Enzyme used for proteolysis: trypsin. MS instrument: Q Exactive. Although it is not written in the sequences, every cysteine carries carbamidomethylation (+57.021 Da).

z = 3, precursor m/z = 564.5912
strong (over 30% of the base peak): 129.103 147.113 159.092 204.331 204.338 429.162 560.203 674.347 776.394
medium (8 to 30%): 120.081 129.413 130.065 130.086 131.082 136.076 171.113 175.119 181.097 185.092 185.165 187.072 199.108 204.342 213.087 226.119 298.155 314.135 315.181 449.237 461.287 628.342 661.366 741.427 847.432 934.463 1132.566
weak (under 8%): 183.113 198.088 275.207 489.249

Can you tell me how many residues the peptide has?
Peptide length = 15 residues.

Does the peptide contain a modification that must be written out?
No, there is none to report.

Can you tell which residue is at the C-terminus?
K, that is, lysine.

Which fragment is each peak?
- y1, 147.11
- y2, 275.21
- y3, 461.29
- y5, 661.37
- y6, 776.39
- y7, 847.43
- y8, 934.46
- y10, 1132.57
- b5, 560.20
- y1-H2O, 129.10
- y1-NH3, 130.09
- int PDT, 314.14
- int PDTD, 429.16
- immonium W, 159.09

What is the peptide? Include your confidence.
MPDTDPTSADAEWKK (high)